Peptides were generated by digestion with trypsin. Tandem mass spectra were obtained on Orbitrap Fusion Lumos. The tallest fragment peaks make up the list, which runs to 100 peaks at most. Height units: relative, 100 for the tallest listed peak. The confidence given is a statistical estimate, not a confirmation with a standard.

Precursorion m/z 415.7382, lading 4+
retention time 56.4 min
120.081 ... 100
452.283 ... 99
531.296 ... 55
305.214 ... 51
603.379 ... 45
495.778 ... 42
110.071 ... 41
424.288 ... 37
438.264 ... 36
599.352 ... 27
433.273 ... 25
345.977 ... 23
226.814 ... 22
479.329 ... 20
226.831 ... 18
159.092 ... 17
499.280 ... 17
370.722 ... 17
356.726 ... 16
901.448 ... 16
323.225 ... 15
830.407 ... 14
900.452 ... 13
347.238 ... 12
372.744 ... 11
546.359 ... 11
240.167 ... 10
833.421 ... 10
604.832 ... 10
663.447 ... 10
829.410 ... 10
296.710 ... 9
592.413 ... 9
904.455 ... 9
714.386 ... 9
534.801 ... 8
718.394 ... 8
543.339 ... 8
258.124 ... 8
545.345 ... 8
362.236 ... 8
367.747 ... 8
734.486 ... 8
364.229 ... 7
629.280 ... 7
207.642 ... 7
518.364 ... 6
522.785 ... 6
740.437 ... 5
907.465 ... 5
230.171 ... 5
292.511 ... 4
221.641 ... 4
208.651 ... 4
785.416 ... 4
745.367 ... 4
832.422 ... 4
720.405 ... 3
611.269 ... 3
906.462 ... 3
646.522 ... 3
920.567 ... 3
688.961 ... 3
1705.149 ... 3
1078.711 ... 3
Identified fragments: 372.744: y(3)^2 +HRK(+304.21), 438.264: y(4)^2 +M, 292.511: y(4)^3, 495.778: y(5)^2 +D, 531.296: y(6)^2 +A, 604.832: y(7)^2 +F, 452.283: b(1) +(+304.21)-F, 599.352: b(2) +F, 785.416: b(4) +AD, 364.229: y(3)-17^2, 522.785: y(6)-17^2, 424.288: a(1), 110.071: imm(H), 120.081: imm(F), 305.214: cleaved tag
Likeliest peptide: (+304.21)-FFADMHRK(+304.21)
ID confidence: 0.95
Modified residues: a TMTpro tag on the N-terminus and a TMTpro tag on K8
Formula: C64[13C]14H120N16[15N]4O17S
Calculated monoisotopic mass: 1658.9212 Da
Mass error: +1.5 ppm
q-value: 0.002
Neutral mass: 1658.924 Da
Residues whose order the peaks leave open: H6-K8